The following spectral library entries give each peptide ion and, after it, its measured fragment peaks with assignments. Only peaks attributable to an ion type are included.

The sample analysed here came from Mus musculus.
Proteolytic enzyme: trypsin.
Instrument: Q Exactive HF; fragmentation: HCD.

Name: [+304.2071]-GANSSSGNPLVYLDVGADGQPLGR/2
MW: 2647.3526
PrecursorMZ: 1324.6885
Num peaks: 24
136.076 57 immonium Y
158.093 52 y1-NH3
175.119 143 y1
183.149 121 int PL-CO
211.144 90 int PL
232.141 50 y2
305.215 225 whole tag
362.236 129 b1
425.251 144 y4-NH3
433.273 108 b2
442.277 187 y4
547.316 99 b3
627.358 999 y6
634.349 84 b4
721.381 68 b5
870.443 96 y9
969.512 431 y10
979.477 310 b8
1076.530 60 b9
1084.541 63 y11
1189.615 72 b10
1197.621 66 y12
1360.688 138 y13
1669.895 88 y16
Reliability: confident